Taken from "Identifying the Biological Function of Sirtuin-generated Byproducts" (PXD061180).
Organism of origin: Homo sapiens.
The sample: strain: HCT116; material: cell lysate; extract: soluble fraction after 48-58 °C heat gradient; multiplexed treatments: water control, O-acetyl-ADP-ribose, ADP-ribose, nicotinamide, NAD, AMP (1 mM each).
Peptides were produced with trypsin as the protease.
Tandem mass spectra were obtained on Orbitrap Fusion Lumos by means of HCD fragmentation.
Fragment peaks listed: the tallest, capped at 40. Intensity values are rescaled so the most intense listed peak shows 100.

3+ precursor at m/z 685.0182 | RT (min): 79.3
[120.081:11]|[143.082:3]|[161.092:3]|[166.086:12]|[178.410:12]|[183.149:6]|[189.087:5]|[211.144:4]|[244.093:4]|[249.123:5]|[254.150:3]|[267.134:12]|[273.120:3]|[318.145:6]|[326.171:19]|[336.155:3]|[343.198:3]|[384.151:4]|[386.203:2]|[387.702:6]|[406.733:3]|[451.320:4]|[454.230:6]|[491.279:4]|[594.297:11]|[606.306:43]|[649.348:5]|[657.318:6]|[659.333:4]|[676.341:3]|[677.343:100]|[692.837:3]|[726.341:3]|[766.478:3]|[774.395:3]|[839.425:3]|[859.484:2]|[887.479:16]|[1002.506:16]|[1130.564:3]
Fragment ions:
m/z 166.086: y1
m/z 267.134: y2
m/z 491.279: b2
m/z 606.306: b3
m/z 677.343: b4
m/z 774.395: b5
m/z 887.479: b6
m/z 1002.506: b7
m/z 1130.564: b8
m/z 249.123: y2-H2O
m/z 336.155: y3-H2O
m/z 659.333: b4-H2O
m/z 649.348: a4
m/z 859.484: a6
m/z 161.092: internal ST-CO
m/z 183.149: internal PL-CO
m/z 189.087: internal ST
m/z 211.144: internal PL
m/z 244.093: internal DQ
m/z 273.120: internal QGS
m/z 326.171: internal PLD
m/z 454.230: internal PLDQ
m/z 120.081: imm(F)
Proposed peptides:
1. [TMTpro]-GEDAPLDQGSGAILASTF (0.99)
PTMs: a TMTpro tag on the N-terminus
Chemical formula: C83[13C]7H142N20[15N]2O32
Calculated mass: 2052.0336 Da
Explained intensity: 79%
Backbone bonds with an ion: 9 of 17
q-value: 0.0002
Protein: tRNA (guanine-N(7)-)-methyltransferase non-catalytic subunit WDR4 (WDR4, P57081)
Position in protein: 52-69
Peptide ends: one end was not made by the enzyme
Residues the ladder does not order: G1-E2, G9-S16